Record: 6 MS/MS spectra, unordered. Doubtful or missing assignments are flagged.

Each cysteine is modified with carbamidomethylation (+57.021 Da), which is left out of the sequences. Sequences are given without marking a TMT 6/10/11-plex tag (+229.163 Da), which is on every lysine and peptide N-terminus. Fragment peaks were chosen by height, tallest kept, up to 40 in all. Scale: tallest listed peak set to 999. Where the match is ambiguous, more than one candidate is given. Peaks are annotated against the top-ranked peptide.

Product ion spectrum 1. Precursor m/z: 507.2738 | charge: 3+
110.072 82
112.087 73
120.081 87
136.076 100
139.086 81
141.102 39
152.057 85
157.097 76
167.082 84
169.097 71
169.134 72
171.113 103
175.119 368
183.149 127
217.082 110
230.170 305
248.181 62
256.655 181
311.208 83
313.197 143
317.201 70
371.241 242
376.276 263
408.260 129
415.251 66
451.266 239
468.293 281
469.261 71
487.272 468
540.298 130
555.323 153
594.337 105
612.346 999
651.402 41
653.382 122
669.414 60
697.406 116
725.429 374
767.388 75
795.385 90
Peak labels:
m/z 112.087: R-NH3 immonium
m/z 171.113: IG internal
m/z 175.119: y1
m/z 230.170: intact tag
m/z 317.201: b1
m/z 371.241: y3
m/z 451.266: y4-NH3
m/z 468.293: y4
m/z 487.272: b3-H3PO4
m/z 555.323: y5
m/z 594.337: y6-H2O
m/z 612.346: y6
m/z 697.406: b5-H3PO4
m/z 725.429: y7
m/z 767.388: a5
m/z 795.385: b5
Best match: STS[+79.9663]PIIGSPPVR
Confidence: likely
Not ruled out: ST[+79.9663]SPIIGSPPVR [unlikely]
The peaks do not settle the modification site.
Precursor neutral mass: 1518.800 Da

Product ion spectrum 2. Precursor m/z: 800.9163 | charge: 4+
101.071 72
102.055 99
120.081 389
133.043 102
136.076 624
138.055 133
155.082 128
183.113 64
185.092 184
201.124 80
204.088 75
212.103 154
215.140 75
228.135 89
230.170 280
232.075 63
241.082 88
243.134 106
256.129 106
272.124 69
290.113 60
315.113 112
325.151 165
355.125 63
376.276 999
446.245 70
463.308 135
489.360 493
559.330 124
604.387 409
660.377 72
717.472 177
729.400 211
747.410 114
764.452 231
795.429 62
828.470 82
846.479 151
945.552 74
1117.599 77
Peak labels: none
Best match: not identified
Precursor neutral mass: 3199.636 Da

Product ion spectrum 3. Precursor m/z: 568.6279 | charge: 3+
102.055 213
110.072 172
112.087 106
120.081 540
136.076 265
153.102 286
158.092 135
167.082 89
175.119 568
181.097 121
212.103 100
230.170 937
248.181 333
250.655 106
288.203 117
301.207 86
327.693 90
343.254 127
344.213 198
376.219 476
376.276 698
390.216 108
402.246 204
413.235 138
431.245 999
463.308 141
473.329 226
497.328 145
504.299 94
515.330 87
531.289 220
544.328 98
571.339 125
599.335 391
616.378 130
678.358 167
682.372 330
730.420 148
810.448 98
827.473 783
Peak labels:
m/z 112.087: R-NH3 immonium
m/z 158.092: y1-NH3
m/z 175.119: y1
m/z 212.103: PN internal
m/z 230.170: intact tag
m/z 288.203: y2
m/z 344.213: b1
m/z 402.246: y3
m/z 413.235: b2-H2O
m/z 431.245: b2
m/z 515.330: y4
m/z 571.339: a4
m/z 599.335: b4
m/z 616.378: y5
m/z 682.372: b5-H3PO4
m/z 730.420: y6
m/z 810.448: y7-NH3
m/z 827.473: y7
Best match: NSPAT[+79.9663]PPNTLNLR
Confidence: confident
Not ruled out: none
PTMs: phosphorylation on T5; Precursor neutral mass: 1702.862 Da

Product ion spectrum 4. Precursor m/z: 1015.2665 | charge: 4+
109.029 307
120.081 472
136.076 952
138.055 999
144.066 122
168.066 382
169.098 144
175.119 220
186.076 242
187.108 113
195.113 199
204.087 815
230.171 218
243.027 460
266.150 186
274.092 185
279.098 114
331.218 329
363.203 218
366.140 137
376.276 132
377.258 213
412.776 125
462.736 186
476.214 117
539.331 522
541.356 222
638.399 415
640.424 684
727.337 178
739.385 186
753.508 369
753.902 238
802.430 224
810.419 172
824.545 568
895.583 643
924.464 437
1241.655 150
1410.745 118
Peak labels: none
Best match: not identified
Precursor neutral mass: 4057.037 Da

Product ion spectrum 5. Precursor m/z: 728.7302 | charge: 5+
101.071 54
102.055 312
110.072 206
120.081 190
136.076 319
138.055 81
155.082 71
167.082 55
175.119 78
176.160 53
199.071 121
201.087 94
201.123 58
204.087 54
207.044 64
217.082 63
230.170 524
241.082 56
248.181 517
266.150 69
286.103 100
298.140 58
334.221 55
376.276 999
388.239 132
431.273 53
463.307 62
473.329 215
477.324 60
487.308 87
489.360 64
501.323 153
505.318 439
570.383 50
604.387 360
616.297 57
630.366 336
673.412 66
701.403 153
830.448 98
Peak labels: none
Best match: no peptide assigned
Precursor neutral mass: 3638.615 Da

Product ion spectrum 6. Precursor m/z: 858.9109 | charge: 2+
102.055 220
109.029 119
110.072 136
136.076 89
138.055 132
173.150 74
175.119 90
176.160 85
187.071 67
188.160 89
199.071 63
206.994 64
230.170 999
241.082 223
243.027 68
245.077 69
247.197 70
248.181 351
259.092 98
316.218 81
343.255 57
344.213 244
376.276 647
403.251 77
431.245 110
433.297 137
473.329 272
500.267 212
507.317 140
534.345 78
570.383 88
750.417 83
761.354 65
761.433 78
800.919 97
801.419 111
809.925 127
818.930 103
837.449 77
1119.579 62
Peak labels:
m/z 230.170: intact tag
m/z 316.218: a1
m/z 344.213: b1
m/z 376.276: y1
m/z 403.251: a2
m/z 431.245: b2
m/z 500.267: b3-H3PO4
m/z 507.317: y2
m/z 750.417: y4
m/z 809.925: prec-H3PO4++
m/z 837.449: y5
m/z 1119.579: y8
Best match: NSS[+79.9663]GPQSGWMK
Confidence: confident
Not ruled out: none
PTMs: phosphorylation on S3; Precursor neutral mass: 1715.807 Da

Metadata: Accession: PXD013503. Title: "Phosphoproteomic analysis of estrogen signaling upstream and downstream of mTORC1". The biological material was derived from Homo sapiens. Tandem mass spectra were obtained on Q Exactive.